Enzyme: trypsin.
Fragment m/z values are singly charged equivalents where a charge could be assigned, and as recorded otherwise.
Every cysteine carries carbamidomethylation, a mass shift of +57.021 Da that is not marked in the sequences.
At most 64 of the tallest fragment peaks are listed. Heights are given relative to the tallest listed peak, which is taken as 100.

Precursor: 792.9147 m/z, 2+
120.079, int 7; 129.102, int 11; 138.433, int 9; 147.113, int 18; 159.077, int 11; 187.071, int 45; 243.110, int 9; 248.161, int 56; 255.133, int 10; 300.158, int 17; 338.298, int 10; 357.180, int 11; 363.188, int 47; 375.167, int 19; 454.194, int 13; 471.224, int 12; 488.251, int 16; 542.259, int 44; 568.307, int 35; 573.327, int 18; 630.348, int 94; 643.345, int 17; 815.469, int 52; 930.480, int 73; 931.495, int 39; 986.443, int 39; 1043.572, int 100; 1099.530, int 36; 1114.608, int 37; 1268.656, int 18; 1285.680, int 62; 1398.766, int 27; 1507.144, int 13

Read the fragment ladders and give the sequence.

Precursor m/z = 792.9147, charge = 2+, neutral mass = 1583.815 Da.

y series, read from the C-terminus, beginning at water plus a proton (19.018):
y1 147.113: +128.095 = K
y2 248.161: +101.048 = T
y3 363.188: +115.027 = D
y5 573.327: +210.139 = a gap that fits L/I + P (order open)
y6 630.348: +57.021 = G
y8 815.469: +185.121 = a gap that fits G + K (order open)
y9 930.480: +115.011 = D
y10 1043.572: +113.092 = L/I
y11 1114.608: +71.036 = A
y13 1285.680: +171.072 = a gap that fits G + N (order open)
y14 1398.766: +113.086 = L/I
Subtract the last y ion from the whole peptide (MH+): 186.06 = a gap that fits A + D, or E + G (order open)

Here is the b series, read from the N-terminus and starting from a proton (1.007):
b? 187.071: +186.064 = a gap that fits W, or A + D, or E + G (order open)
b? 300.158: +113.087 = L/I
b? 357.180: +57.022 = G
b? 471.224: +114.044 = N
b? 542.259: +71.035 = A

Partial sequence: [186.064 Da]LGNALD[185.121 Da]G[210.139 Da]DTK. I and L are not distinguished.

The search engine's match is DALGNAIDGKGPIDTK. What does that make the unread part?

186.064 Da is DA, whose residues add up to 186.064.
185.121 Da is GK, whose residues add up to 185.116.
210.139 Da is PI, whose residues add up to 210.137.
The peptide's calculated mass is 1583.816 Da.

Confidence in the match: 99%
Peak identities: 129.10 = y1-H2O, 147.11 = y1, 159.08 = a2, 187.07 = b2, 243.11 = internal-GNA, 248.16 = y2, 300.16 = b3, 357.18 = b4, 363.19 = y3, 454.19 = b5-NH3, 471.22 = b5, 542.26 = b6, 573.33 = y5, 630.35 = y6, 643.35 = y13++, 815.47 = y8, 930.48 = y9, 1043.57 = y10, 1114.61 = y11, 1268.66 = y13-NH3, 1285.68 = y13, 1398.77 = y14